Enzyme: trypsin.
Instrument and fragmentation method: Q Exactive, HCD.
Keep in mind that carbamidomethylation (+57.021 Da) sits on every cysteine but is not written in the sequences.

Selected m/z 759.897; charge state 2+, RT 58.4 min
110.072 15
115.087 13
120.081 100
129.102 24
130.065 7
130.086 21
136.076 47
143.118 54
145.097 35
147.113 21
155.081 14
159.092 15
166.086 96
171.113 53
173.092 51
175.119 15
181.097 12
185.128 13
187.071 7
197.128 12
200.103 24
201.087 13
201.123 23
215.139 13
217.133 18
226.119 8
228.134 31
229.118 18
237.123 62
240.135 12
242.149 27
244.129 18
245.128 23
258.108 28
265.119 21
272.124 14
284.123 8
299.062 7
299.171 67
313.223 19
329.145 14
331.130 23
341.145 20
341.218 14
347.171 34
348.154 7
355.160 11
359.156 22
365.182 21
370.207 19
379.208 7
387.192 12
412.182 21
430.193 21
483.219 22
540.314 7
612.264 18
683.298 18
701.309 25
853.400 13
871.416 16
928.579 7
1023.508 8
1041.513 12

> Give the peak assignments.
166.09 → y1
237.12 → y2
365.18 → y3
173.09 → b2
244.13 → b3
359.16 → b4
430.19 → b5
701.31 → b8
871.42 → b10
1041.51 → b12
347.17 → y3-18
348.15 → y3-17
155.08 → b2-18
226.12 → b3-18
341.15 → b4-18
412.18 → b5-18
483.22 → b6-18
612.26 → b7-18
683.30 → b8-18
853.40 → b10-18
1023.51 → b12-18
145.10 → a2
143.12 → int IG-28
171.11 → int IG
185.13 → int AI
187.07 → int AD
200.10 → int QA
201.09 → int AE
228.13 → int GIG
242.15 → int LQ
258.11 → int AAD
272.12 → int AAE
299.17 → int GLQ
329.15 → int AADA
341.22 → int IGIG
370.21 → int GLQA
120.08 → immonium F

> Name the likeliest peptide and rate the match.
TAADAAEAIGIGLQAF
Confidence: 0.99